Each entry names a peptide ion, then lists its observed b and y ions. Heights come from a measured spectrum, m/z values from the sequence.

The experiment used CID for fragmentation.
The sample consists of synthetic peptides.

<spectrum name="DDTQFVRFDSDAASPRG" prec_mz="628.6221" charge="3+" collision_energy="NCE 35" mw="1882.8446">
<MZ>231.061 232.140 244.135 279.653 329.193 332.109 337.167 380.683 416.225 431.706 438.196 460.167 487.262 505.241 511.731 558.299 562.754 589.781 606.270 607.236 639.315 663.784 673.326 699.302 706.304 712.849 734.821 760.358 776.879 778.337 826.863 827.403 862.405 875.385 884.916 1009.474 1022.454 1124.501 1211.533 1326.560 1397.597</MZ>
<i>4 1 1 1 17 7 2 4 78 7 2 7 100 6 6 37 28 61 30 24 30 25 20 74 25 50 96 20 20 29 2 12 10 4 1 3 4 5 2 1 1</i>
<ion>"b2" "y2" "y5(2+)" "y6(2+)" "y3" "b3" "y7(2+)" "y8(2+)" "y4" "b7(2+)" "y9(2+)" "b4" "y5" "b8(2+)" "y10(2+)" "y6" "b9(2+)" "y11(2+)" "b10(2+)" "b5" "y12(2+)" "b11(2+)" "y7" "b12(2+)" "b6" "y13(2+)" "b13(2+)" "y8" "y14(2+)" "b14(2+)" "b15(2+)" "y15(2+)" "b7" "y9" "y16(2+)" "b8" "y10" "b9" "b10" "b11" "b12"</ion>
</spectrum>

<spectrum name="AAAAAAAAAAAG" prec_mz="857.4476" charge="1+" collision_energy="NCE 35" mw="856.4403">
<MZ>285.156 356.193 360.188 427.230 431.225 498.267 502.262 569.304 573.299 640.341 644.336 711.378 715.373 782.416 786.410</MZ>
<i>1 1 1 2 1 4 1 10 1 29 1 67 1 100 1</i>
<ion>"b4" "b5" "y5" "b6" "y6" "b7" "y7" "b8" "y8" "b9" "y9" "b10" "y10" "b11" "y11"</ion>
</spectrum>

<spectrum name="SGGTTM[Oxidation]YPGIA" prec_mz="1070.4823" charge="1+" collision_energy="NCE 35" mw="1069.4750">
<MZ>357.213 404.178 520.277 551.213 667.312 714.276 768.360 811.329 868.351 869.407 926.429 981.435 983.450</MZ>
<i>3 1 9 1 3 29 2 2 4 1 2 100 2</i>
<ion>"y4" "b5" "y5" "b6" "y6" "b7" "y7" "b8" "b9" "y8" "y9" "b10" "y10"</ion>
</spectrum>

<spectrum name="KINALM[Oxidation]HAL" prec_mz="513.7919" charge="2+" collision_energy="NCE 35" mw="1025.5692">
<MZ>203.139 214.137 242.186 244.120 270.679 300.662 336.181 340.198 344.197 356.229 393.202 412.726 427.266 448.245 449.744 487.233 540.350 600.317 671.354 687.386 785.397 824.445 895.482 898.482</MZ>
<i>4 1 3 1 1 1 1 9 1 2 1 64 2 100 2 7 6 5 6 12 18 9 1 12</i>
<ion>"y2" "b4(2+)" "b2" "y4(2+)" "b5(2+)" "y5(2+)" "y6(2+)" "y3" "b6(2+)" "b3" "y7(2+)" "b7(2+)" "b4" "b8(2+)" "y8(2+)" "y4" "b5" "y5" "y6" "b6" "y7" "b7" "b8" "y8"</ion>
</spectrum>

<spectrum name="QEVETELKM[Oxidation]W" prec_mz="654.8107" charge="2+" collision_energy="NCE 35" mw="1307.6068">
<MZ>205.097 258.108 352.133 357.177 412.205 476.726 479.248 480.228 486.219 526.260 587.267 593.312 716.310 722.354 823.402 829.394 952.444 957.489 1051.513 1104.524 1180.555</MZ>
<i>13 14 59 16 1 4 1 100 10 11 7 72 12 44 74 25 43 35 40 15 1</i>
<ion>"y1" "b2" "y2" "b3" "y6(2+)" "y7(2+)" "b8(2+)" "y3" "b4" "y8(2+)" "b5" "y4" "b6" "y5" "y6" "b7" "y7" "b8" "y8" "b9" "y9"</ion>
</spectrum>

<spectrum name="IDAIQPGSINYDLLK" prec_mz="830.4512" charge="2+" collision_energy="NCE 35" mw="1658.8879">
<MZ>229.118 260.197 300.155 373.281 413.239 483.269 488.308 511.779 541.298 560.306 624.335 638.351 651.371 680.877 695.372 716.396 765.414 773.909 782.404 878.498 895.488 965.530 1009.531 1022.552 1119.604 1172.595 1247.663 1287.622 1360.747 1400.706 1431.784 1513.790 1546.811</MZ>
<i>1 1 7 1 5 1 1 1 14 2 5 1 1 1 1 1 6 1 2 3 1 2 1 3 100 1 12 1 1 1 1 1 1</i>
<ion>"b2" "y2" "b3" "y3" "b4" "y8(2+)" "y4" "y9(2+)" "b5" "y10(2+)" "y11(2+)" "b6" "y5" "y12(2+)" "b7" "y13(2+)" "y6" "y14(2+)" "b8" "y7" "b9" "y8" "b10" "y9" "y10" "b11" "y11" "b12" "y12" "b13" "y13" "b14" "y14"</ion>
</spectrum>

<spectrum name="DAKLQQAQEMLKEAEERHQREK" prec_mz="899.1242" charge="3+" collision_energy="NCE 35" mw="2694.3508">
<MZ>276.155 315.166 349.191 378.206 427.241 428.250 432.257 442.235 491.762 556.284 556.309 560.315 572.277 591.802 628.819 656.324 684.367 692.866 697.374 720.371 755.405 757.388 776.913 842.433 853.475 883.463 906.955 921.949 970.984 982.518 999.999 1006.503 1012.506 1068.529 1070.532 1111.560 1132.558 1134.561 1143.546 1182.597 1191.103 1210.609 1255.151 1256.630 1275.130 1290.669 1311.640 1384.725 1439.735 1513.768 1584.805 1683.859 1713.848 1842.890</MZ>
<i>1 2 1 1 7 16 1 1 5 5 5 1 1 10 1 3 3 1 4 3 2 1 2 14 4 1 7 1 20 4 3 66 2 2 74 1 1 99 1 13 100 2 2 3 1 1 1 1 1 1 1 1 1 1</i>
<ion>"y2" "b3" "y5(2+)" "b7(2+)" "y6(2+)" "b4" "y3" "b8(2+)" "y7(2+)" "y8(2+)" "b5" "y4" "b10(2+)" "y9(2+)" "b11(2+)" "y10(2+)" "b6" "b12(2+)" "y5" "y11(2+)" "b7" "b13(2+)" "y12(2+)" "y13(2+)" "y6" "b8" "y14(2+)" "b16(2+)" "y15(2+)" "y7" "b17(2+)" "y16(2+)" "b9" "b18(2+)" "y17(2+)" "y8" "b19(2+)" "y18(2+)" "b10" "y9" "y19(2+)" "b20(2+)" "y20(2+)" "b11" "b21(2+)" "y21(2+)" "y10" "b12" "y11" "b13" "b14" "y13" "b15" "b16"</ion>
</spectrum>